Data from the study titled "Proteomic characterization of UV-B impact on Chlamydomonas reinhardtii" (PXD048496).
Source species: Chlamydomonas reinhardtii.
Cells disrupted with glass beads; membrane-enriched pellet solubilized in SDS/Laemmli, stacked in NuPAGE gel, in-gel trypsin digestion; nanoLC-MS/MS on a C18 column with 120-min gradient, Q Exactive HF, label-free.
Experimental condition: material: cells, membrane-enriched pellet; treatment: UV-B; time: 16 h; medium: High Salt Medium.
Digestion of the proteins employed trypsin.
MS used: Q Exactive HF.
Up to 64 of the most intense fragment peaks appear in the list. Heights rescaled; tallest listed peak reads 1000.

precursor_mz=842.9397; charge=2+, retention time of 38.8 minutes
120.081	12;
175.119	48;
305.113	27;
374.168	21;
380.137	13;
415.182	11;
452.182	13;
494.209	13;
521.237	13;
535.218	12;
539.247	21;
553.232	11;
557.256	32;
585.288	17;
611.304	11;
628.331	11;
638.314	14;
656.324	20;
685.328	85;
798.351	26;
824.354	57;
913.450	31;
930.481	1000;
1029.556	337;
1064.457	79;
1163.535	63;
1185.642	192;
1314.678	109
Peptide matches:
1. AAVEEGVVPGGGC(+57.02)TLLR - probable, 90%
Modifications: carbamidomethylation on C13 | Formula: C71H121N21O24S | Theoretical neutral mass: 1683.8614 Da | Mass error: +2.0 ppm | Share of listed intensity explained: 80% | Bond coverage: 6 of 16 | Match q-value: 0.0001
Interpreted peaks:
- 930.481: y9
- 1029.556: y10
- 1185.642: y12
- 1314.678: y13
- 175.119: y1
- 557.256: b6
- 913.450: y9-17
- 539.247: b6-18
- 656.324: b7
- 638.314: b7-18
- 628.331: a7
- 415.182: int VEEG